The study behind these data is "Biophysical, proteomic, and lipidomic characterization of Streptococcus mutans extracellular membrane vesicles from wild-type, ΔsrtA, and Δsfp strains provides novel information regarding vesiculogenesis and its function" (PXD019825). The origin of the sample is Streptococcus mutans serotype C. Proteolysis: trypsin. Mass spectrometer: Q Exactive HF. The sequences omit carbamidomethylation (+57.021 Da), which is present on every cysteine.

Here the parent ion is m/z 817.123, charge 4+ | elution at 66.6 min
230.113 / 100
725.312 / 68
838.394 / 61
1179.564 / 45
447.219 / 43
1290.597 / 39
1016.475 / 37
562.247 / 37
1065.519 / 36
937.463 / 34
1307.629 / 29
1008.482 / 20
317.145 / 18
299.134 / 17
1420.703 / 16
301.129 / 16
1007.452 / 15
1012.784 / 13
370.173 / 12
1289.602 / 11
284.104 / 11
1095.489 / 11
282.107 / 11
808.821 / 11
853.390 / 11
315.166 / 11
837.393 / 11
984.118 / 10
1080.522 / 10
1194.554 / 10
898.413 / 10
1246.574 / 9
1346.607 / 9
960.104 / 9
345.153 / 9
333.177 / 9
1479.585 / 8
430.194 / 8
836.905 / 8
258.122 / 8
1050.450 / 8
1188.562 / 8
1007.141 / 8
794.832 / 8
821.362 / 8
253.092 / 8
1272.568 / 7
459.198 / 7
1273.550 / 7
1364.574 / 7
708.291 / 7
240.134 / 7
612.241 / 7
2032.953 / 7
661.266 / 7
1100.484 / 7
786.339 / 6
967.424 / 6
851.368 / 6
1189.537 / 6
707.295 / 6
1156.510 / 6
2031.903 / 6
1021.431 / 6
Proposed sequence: TQSAWNSDSEKPFDDHLQNGAVLYDNEGK
Probability correct: 0.99
Mods: none; Formula: C140H205N39O52; Calculated mass: 3264.4596 Da; Intensity explained: 75%; From protein: Glucosyltransferase-I (gtfB, P08987); Organism: Streptococcus mutans
Annotated peaks:
230.113,b2
253.092,internal DH
258.122,internal AW
299.134,b3-H2O
301.129,internal WN
315.166,y3-H2O
317.145,b3
333.177,y3
345.153,internal SAW
370.173,b4-H2O
430.194,y4-NH3
447.219,y4
459.198,internal SAWN
562.247,y5
612.241,internal PFDDH
707.295,y6-H2O
708.291,y6-NH3
725.312,y6
821.362,y7-NH3
836.905,y15²⁺
838.394,y7
937.463,y8
960.104,y25³⁺
1012.784,y27³⁺
1016.475,y18²⁺
1065.519,y10
1080.522,y19²⁺
1156.510,b21-NH3²⁺
1179.564,y11
1188.562,y21²⁺
1289.602,y23²⁺
1290.597,y12-NH3
1307.629,y12
1346.607,y24²⁺
1420.703,y13